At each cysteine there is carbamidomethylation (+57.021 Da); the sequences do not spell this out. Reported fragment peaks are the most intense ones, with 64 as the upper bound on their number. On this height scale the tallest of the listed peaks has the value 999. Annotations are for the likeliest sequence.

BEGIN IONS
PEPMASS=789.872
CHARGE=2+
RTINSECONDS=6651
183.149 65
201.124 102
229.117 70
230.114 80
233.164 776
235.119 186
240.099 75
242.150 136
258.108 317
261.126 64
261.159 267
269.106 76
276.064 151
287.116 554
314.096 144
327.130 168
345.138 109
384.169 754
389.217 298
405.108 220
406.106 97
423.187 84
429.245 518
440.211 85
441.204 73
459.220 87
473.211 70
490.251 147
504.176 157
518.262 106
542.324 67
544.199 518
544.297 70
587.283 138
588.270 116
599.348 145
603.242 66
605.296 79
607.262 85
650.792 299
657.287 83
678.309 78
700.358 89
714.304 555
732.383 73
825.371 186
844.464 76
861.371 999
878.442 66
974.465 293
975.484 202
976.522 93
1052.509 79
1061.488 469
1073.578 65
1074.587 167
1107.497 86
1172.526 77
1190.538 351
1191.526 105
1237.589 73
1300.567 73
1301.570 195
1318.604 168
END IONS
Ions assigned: 201.124 is internal SI, 230.114 is internal QE-CO, 233.164 is a2, 235.119 is internal PH, 240.099 is internal QE-H2O, 242.150 is internal IQ, 258.108 is internal QE, 261.159 is b2, 269.106 is y2-H2O, 287.116 is y2, 327.130 is internal QES-H2O, 345.138 is internal QES, 384.169 is y3, 389.217 is b3, 518.262 is b4, 544.199 is y4, 587.283 is b5-H2O, 588.270 is b5-NH3, 605.296 is b5, 650.792 is y11-H2O^2, 657.287 is y5, 700.358 is b6-H2O, 714.304 is y6, 861.371 is y7, 974.465 is y8, 1061.488 is y9, 1172.526 is y10-H2O, 1190.538 is y10, 1300.567 is y11-H2O, 1301.570 is y11-NH3
Assignment: FIQESIFGICPHM [secure]
Intensity explained: 68%; Backbone bonds with an ion: 10 of 12; Measured neutral mass: 1577.729 Da; Order taken from the database: F1-I2, H12-M13

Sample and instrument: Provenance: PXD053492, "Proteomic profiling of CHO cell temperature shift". The sample was obtained from Cricetulus griseus. Protein cleavage by trypsin. Spectra from Orbitrap Eclipse, fragmentation method HCD.